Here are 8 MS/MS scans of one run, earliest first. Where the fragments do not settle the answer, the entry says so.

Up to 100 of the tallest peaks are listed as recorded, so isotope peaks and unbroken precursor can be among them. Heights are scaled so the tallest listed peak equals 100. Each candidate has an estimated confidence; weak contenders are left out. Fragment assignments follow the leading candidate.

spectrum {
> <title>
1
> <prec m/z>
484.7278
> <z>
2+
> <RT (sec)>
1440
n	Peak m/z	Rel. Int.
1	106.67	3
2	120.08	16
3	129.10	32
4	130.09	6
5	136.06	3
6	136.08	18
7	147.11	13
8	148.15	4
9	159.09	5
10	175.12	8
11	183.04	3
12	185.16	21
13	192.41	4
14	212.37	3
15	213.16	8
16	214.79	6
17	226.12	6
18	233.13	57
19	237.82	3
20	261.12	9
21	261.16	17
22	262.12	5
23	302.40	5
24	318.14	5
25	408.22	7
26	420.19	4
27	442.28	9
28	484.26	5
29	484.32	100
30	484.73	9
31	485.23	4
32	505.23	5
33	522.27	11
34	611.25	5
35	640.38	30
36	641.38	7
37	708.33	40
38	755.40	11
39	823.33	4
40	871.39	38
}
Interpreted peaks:
y1: 147.11
y2: 261.16
y3: 408.22
y4: 522.27
y6: 708.33
y7: 871.39
b2: 261.12
b3: 318.14
y1-H2O: 129.10
y1-NH3: 130.09
a2: 233.13
p 2+: 484.73
imm(F): 120.08
imm(Y): 136.08
p 2+ isotope: 485.23
Peptide call: PYGENFNK (0.99)
Modified residues: none
Calculated monoisotopic mass: 967.4399 Da
Matched intensity: 51%
Specificity: one end was not made by the enzyme

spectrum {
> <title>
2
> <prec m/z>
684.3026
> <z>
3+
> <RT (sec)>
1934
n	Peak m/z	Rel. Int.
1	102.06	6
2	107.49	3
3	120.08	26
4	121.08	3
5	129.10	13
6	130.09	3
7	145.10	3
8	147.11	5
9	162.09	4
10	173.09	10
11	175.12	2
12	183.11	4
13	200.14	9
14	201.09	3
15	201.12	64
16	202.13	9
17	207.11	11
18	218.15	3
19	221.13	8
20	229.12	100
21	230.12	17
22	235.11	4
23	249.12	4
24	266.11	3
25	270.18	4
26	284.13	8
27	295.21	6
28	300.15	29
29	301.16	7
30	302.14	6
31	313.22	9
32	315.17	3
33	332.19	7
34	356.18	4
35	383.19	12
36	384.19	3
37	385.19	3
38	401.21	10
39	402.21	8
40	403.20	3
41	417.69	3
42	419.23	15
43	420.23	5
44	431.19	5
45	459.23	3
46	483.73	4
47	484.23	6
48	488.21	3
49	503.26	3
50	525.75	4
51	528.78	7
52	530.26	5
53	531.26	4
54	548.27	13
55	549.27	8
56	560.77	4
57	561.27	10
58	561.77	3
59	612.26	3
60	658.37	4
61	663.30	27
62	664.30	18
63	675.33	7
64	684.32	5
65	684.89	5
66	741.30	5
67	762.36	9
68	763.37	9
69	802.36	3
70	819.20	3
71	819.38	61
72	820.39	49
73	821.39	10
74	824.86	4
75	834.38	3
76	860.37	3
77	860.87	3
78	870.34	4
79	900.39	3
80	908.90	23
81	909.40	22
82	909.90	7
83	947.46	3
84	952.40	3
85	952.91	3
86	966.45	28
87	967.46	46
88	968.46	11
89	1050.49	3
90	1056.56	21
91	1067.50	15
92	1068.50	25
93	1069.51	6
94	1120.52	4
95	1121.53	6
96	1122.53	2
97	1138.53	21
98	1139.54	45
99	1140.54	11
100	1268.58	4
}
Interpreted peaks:
y1: 175.12
y4: 612.26
y5: 741.30
y6: 870.34
y13 2+: 824.86
y14 2+: 860.37
y15 2+: 908.90
y16 2+: 952.40
b2: 235.11
b4: 403.20
y15-NH3 2+: 900.39
b4-H2O: 385.19
a2: 207.11
imm(E): 102.06
imm(F): 120.08
imm(F) isotope: 121.08
y14 2+ isotope: 860.87
y15 2+ isotope: 909.40
y15 2+ 2nd isotope: 909.90
Peptide call: FSPATH[Carbamidomethyl]PSEGLEENYC[Carbamidomethyl]R (0.25); or FSPATHPSE[Carbamidomethyl]GLEENYC[Carbamidomethyl]R (0.05); or something unlisted (0.70)
The site of the modification is ambiguous.

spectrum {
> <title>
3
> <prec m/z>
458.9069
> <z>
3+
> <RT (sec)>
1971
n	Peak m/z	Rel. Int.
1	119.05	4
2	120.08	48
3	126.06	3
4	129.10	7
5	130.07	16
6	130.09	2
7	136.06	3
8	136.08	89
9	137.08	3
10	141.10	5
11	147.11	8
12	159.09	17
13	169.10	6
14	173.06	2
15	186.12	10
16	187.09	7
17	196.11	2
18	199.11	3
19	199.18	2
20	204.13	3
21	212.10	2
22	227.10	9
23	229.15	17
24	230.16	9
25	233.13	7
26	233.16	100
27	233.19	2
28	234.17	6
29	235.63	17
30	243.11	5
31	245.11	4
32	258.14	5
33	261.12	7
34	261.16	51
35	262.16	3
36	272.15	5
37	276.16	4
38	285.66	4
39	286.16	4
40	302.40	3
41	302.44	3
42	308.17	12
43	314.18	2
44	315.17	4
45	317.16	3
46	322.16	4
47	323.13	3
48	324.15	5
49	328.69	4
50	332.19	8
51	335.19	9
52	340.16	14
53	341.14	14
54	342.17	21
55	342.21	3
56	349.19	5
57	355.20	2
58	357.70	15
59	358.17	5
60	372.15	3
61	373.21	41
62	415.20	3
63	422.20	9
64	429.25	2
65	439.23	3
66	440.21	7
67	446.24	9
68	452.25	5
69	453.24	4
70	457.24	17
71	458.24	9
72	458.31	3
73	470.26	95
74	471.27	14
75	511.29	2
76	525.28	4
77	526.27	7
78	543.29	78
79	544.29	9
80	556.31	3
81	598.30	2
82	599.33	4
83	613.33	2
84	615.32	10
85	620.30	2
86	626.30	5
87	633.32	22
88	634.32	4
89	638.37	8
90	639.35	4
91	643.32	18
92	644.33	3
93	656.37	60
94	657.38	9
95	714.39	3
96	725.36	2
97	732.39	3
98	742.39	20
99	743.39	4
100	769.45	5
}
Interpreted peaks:
y1: 147.11
y2: 276.16
y3: 373.21
y4: 470.26
y4 2+: 235.63
y5: 633.32
y5 2+: 317.16
y6: 732.39
b2: 173.06
b3: 358.17
b4: 457.24
b5: 643.32
b5 2+: 322.16
b6: 742.39
y1-H2O: 129.10
y1-NH3: 130.09
y2-H2O: 258.14
y3-H2O: 355.20
y4-H2O: 452.25
y5-H2O: 615.32
y6-H2O 2+: 357.70
b3-H2O: 340.16
b3-NH3: 341.14
b4-H2O: 439.23
b4-NH3: 440.21
b5-NH3: 626.30
b6-NH3: 725.36
a4: 429.25
a6: 714.39
internal PE-CO: 199.11
internal PE: 227.10
internal YP-CO: 233.13
internal YP: 261.12
internal VW: 286.16
internal PPE: 324.15
imm(Y): 136.08
imm(W): 159.09
imm(Y) isotope: 137.08
y4 isotope: 471.27
y5 isotope: 634.32
b5 isotope: 644.33
b6 isotope: 743.39
Peptide call: GDK[Carbamidomethyl]VWVYPPEK (0.70); or something unlisted (0.30)

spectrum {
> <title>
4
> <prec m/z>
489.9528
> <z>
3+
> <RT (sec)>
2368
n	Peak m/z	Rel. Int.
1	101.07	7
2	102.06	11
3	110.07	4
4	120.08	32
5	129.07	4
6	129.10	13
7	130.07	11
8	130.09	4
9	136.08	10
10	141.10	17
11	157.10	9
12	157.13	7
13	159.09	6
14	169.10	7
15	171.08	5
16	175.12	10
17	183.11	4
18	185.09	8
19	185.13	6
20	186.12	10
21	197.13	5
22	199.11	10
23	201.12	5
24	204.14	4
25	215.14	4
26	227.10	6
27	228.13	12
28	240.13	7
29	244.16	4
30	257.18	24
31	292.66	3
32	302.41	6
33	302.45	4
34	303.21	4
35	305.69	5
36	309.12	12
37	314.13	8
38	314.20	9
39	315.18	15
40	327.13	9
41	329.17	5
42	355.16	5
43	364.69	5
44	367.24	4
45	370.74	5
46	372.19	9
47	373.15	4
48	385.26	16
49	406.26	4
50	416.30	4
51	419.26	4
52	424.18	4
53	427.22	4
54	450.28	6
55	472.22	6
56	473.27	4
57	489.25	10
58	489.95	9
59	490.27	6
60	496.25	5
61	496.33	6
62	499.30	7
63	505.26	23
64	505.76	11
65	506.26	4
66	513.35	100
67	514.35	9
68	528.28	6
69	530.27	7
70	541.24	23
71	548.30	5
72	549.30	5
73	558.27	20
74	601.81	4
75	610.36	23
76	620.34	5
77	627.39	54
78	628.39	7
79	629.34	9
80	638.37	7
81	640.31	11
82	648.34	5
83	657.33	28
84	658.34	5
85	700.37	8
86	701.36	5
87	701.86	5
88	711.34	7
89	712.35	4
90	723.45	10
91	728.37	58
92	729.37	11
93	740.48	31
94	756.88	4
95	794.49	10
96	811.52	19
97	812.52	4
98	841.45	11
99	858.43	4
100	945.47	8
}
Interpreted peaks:
y2: 303.21
y3: 416.30
y4: 513.35
y4 2+: 257.18
y5: 627.39
y5 2+: 314.20
y6: 740.48
y6 2+: 370.74
y7: 811.52
y7 2+: 406.26
b3: 372.19
b4: 558.27
b5: 657.33
b5 2+: 329.17
b6: 728.37
b6 2+: 364.69
b7: 841.45
y1-H2O: 129.10
y1-NH3: 130.09
y4-NH3: 496.33
y5-NH3: 610.36
y5-NH3 2+: 305.69
y6-NH3: 723.45
y7-NH3: 794.49
b3-NH3: 355.16
b4-NH3: 541.24
b5-NH3: 640.31
b6-NH3: 711.34
a4: 530.27
a5: 629.34
a6: 700.37
p 3+: 489.95
internal AL-CO: 157.13
internal AL: 185.13
internal LN: 228.13
internal PLR: 367.24
internal GEW: 373.15
internal GEWV: 472.22
imm(E): 102.06
imm(W): 159.09
y4 isotope: 514.35
y5 isotope: 628.39
b6-NH3 isotope: 712.35
b6 isotope: 729.37
y7 isotope: 812.52
Peptide call: K[Carbamidomethyl]GEWVALNPLRK (0.55); or KGE[Carbamidomethyl]WVALNPLRK (0.10); or [Carbamidomethyl]-KGEWVALNPLRK (0.10); or something unlisted (0.25)
The site of the modification is ambiguous.

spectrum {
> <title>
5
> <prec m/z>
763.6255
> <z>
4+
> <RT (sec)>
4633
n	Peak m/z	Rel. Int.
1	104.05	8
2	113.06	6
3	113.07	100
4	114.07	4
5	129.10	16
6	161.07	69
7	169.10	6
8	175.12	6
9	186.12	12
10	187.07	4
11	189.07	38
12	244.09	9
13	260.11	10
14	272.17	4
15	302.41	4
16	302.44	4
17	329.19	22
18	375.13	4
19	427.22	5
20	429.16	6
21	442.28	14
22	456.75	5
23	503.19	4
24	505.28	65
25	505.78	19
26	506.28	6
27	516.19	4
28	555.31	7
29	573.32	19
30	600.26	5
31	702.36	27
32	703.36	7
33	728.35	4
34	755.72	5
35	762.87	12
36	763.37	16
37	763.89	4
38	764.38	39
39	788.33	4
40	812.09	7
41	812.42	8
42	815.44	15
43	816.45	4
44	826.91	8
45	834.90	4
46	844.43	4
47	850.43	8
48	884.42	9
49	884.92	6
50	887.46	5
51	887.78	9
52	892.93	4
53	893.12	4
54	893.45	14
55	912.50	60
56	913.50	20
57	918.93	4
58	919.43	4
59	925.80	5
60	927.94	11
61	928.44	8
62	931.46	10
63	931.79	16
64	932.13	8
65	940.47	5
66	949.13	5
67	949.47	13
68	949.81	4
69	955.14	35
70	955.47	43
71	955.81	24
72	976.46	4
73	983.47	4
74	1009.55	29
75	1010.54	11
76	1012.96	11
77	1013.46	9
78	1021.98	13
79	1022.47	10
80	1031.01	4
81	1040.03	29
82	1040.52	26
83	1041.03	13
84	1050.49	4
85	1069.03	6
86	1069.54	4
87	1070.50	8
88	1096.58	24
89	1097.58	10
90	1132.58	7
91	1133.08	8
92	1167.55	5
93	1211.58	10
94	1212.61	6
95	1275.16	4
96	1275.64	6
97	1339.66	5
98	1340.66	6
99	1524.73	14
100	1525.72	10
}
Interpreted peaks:
y1: 175.12
y2: 272.17
y3: 329.19
y4: 442.28
y5: 573.32
y6: 702.36
y7: 815.44
y8: 912.50
y8 2+: 456.75
y9: 1009.55
y9 2+: 505.28
y10: 1096.58
y12: 1340.66
y14: 1524.73
y15 2+: 826.91
y16 2+: 884.42
y19 2+: 1040.03
y20 2+: 1132.58
y22 3+: 812.09
y23 2+: 1275.16
y23 3+: 850.43
y24 3+: 893.12
y25 3+: 931.46
y26 3+: 955.14
b2: 189.07
b3: 260.11
b4: 375.13
b5: 503.19
b8: 788.33
b10: 1070.50
b19 2+: 1021.98
y19-H2O 2+: 1031.01
b19-H2O 2+: 1012.96
a2: 161.07
internal AD: 187.07
internal DQ: 244.09
internal PTID: 427.22
internal PSED: 429.16
internal PSEDS: 516.19
internal PTIDK: 555.31
imm(M): 104.05
y9 2+ isotope: 505.78
y9 2+ 2nd isotope: 506.28
y6 isotope: 703.36
y22 3+ isotope: 812.42
y7 isotope: 816.45
y16 2+ isotope: 884.92
y8 isotope: 913.50
y25 3+ isotope: 931.79
y25 3+ 2nd isotope: 932.13
y26 3+ isotope: 955.47
y26 3+ 2nd isotope: 955.81
b19-H2O 2+ isotope: 1013.46
b19 2+ isotope: 1022.47
y19 2+ isotope: 1040.52
y19 2+ 2nd isotope: 1041.03
y10 isotope: 1097.58
y20 2+ isotope: 1133.08
y14 isotope: 1525.72
Peptide call: GMADQDGLK[Carbamidomethyl]PTIDKPSEDSPPLEMLGPR (0.90)
Modified residues: carbamidomethylation on K9
Calculated monoisotopic mass: 3050.4689 Da
Matched intensity: 69%

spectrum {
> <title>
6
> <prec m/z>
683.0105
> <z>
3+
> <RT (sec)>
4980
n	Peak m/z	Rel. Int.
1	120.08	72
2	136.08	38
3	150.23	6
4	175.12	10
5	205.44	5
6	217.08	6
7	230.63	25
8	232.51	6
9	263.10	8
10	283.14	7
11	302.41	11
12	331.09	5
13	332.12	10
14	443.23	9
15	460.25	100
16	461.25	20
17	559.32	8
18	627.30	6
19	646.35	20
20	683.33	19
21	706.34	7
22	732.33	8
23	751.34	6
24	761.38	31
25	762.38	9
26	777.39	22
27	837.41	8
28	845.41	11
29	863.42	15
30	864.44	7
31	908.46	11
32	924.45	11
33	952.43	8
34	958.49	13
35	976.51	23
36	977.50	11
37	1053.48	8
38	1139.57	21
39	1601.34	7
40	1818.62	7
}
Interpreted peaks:
y1: 175.12
y4: 460.25
y4 2+: 230.63
y5: 559.32
y6: 646.35
y7: 761.38
b8: 863.42
b9: 976.51
b10: 1139.57
y4-NH3: 443.23
b7-H2O: 732.33
b8-H2O: 845.41
b9-H2O: 958.49
internal FD: 263.10
imm(F): 120.08
imm(Y): 136.08
y4 isotope: 461.25
y7 isotope: 762.38
b9 isotope: 977.50
Peptide call: ETEGPHVLLYFDSVPTSR (0.90)
Modified residues: none
Calculated monoisotopic mass: 2046.0058 Da
Matched intensity: 71%
Specificity: one end was not made by the enzyme

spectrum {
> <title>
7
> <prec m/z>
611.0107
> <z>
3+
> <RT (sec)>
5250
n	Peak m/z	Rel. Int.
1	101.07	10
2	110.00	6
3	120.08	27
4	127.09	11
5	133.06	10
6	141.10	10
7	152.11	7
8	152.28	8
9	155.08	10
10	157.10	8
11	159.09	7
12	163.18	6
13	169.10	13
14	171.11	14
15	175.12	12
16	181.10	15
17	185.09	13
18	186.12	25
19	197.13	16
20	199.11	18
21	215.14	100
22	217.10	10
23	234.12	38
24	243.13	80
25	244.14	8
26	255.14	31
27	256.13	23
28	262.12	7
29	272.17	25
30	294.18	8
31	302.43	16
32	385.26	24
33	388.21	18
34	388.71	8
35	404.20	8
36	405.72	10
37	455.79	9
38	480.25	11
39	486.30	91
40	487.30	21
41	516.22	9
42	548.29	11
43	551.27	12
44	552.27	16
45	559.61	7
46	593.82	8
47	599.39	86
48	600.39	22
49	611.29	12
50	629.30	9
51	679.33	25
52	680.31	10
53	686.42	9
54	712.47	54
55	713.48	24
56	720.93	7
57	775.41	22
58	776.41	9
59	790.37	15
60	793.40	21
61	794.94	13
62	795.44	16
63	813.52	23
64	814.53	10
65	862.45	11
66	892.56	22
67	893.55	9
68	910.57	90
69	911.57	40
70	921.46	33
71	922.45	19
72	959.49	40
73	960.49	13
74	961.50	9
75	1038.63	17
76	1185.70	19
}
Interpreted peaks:
y1: 175.12
y2: 272.17
y3: 385.26
y4: 486.30
y5: 599.39
y6: 712.47
y7: 813.52
y8: 910.57
y8 2+: 455.79
y9: 1038.63
y10: 1185.70
y13 2+: 794.94
b2: 243.13
b6: 793.40
b7: 921.46
y2-NH3: 255.14
y8-H2O: 892.56
y8-NH3: 893.55
y12-NH3 2+: 720.93
b5-NH3: 629.30
b9-H2O 2+: 551.27
a2: 215.14
internal PT-CO: 171.11
internal PT-H2O: 181.10
internal PT: 199.11
internal MSK[Carbamidomethyl]: 404.20
imm(Q): 101.07
imm(F): 120.08
b2 isotope: 244.14
y4 isotope: 487.30
y5 isotope: 600.39
y6 isotope: 713.48
y13 2+ isotope: 795.44
y8 isotope: 911.57
b7 isotope: 922.45
Peptide call: LEMSK[Carbamidomethyl]FQPTLLTLPR (0.70); or something unlisted (0.30)

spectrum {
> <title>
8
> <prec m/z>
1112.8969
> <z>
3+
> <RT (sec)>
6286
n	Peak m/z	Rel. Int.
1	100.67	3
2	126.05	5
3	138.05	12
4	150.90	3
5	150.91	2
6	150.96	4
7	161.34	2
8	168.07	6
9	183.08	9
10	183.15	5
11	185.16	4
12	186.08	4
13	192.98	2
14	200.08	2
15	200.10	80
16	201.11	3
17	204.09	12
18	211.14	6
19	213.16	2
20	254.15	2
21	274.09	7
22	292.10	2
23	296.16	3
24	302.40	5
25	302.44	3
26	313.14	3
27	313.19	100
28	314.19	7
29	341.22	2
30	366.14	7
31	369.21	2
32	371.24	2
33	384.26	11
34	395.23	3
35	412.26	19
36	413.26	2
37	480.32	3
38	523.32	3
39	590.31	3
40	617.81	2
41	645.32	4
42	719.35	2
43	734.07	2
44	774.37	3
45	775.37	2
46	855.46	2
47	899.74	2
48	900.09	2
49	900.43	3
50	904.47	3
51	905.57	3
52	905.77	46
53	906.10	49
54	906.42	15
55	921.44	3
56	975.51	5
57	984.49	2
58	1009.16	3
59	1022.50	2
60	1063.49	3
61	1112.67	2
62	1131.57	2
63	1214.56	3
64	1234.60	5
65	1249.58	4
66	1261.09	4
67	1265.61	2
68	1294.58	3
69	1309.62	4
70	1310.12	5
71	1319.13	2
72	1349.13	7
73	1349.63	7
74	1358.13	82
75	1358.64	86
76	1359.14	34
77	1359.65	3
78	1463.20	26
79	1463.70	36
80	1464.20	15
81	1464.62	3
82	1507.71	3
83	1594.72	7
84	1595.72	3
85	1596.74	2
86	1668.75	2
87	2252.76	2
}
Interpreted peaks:
y6: 590.31
y7: 719.35
y8: 904.47
y9: 975.51
y11: 1234.60
y11 2+: 617.81
y14: 1507.71
y15: 1594.72
y23 2+: 1261.09
y24 2+: 1309.62
y25 2+: 1358.13
y27 2+: 1463.20
b2: 200.10
b3: 313.19
b4: 412.26
y25-H2O 2+: 1349.13
b2-NH3: 183.08
b3-NH3: 296.16
b4-NH3: 395.23
a4: 384.26
internal PL-CO: 183.15
internal LV-CO: 185.16
internal PL: 211.14
internal LV: 213.16
internal QLV: 341.22
internal PPSTYV: 645.32
b2 isotope: 201.11
b3 isotope: 314.19
b4 isotope: 413.26
y24 2+ isotope: 1310.12
y25-H2O 2+ isotope: 1349.63
y25 2+ isotope: 1358.64
y25 2+ 2nd isotope: 1359.14
y25 2+ 3rd isotope: 1359.65
y27 2+ isotope: 1463.70
y27 2+ 2nd isotope: 1464.20
y15 isotope: 1595.72
y15 2nd isotope: 1596.74
Peptide call: AQLVPLPPSTYVEFTVSGTDC[Carbamidomethyl]VAK[Carbamidomethyl]EATEAAK (0.40); or something unlisted (0.60)

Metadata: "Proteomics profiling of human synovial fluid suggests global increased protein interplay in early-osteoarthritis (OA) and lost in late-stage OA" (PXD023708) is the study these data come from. Taxon: Homo sapiens. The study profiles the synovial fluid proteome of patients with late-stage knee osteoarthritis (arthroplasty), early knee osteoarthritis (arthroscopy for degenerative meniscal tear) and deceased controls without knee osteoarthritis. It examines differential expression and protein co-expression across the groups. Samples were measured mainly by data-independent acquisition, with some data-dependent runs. Sample conditions: material: synovial fluid; clinical group: knee osteoarthritis. The proteins underwent trypsin digestion. The measurements used Q Exactive HF-X as the mass spectrometer and HCD for fragmentation.